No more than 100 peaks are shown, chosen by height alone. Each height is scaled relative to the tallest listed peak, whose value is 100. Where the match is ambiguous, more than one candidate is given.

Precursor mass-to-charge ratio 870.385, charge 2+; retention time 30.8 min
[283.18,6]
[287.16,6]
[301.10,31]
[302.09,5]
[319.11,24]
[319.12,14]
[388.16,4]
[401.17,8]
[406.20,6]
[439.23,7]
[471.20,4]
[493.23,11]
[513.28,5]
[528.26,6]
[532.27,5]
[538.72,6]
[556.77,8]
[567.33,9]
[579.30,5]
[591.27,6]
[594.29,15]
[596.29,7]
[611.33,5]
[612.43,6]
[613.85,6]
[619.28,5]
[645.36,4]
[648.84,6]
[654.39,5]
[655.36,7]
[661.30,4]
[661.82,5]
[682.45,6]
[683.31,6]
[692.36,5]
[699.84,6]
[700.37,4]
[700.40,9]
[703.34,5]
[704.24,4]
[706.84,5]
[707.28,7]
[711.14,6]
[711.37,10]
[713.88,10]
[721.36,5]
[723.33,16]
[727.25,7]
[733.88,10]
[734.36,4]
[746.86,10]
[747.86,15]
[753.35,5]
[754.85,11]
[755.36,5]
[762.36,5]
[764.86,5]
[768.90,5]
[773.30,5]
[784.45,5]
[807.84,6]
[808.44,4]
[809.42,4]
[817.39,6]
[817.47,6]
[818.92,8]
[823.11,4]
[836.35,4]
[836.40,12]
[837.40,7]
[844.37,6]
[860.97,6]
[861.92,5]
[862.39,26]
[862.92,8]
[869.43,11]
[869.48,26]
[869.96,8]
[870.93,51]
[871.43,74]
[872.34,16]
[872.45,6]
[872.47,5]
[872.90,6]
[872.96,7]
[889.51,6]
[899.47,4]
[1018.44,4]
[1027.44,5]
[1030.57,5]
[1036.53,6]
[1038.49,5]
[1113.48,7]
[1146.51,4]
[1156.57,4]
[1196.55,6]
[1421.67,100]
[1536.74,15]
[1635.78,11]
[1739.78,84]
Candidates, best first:
* C(cam)SAPQC(cam)SLLETSAC(cam)R: 80%
Peak annotations:
* 301.10 = b3-H2O
* 319.11 = b3
* 406.20 = y3
* 746.86 = y13^2
* 836.40 = y7
* 1036.53 = y9
* 1146.51 = b10
* 1196.55 = y10
* 1421.67 = y12
* 1739.78 = prec

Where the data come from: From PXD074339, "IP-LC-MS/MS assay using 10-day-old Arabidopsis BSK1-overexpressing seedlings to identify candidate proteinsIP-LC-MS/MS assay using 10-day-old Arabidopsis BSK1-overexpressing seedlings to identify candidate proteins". The sample material stems from Arabidopsis thaliana. Sample details: material: seedlings; time: 10 days; extract: anti-GFP immunoprecipitation. The digesting enzyme was trypsin. The measurements used timsTOF Pro as the mass spectrometer and CID for fragmentation.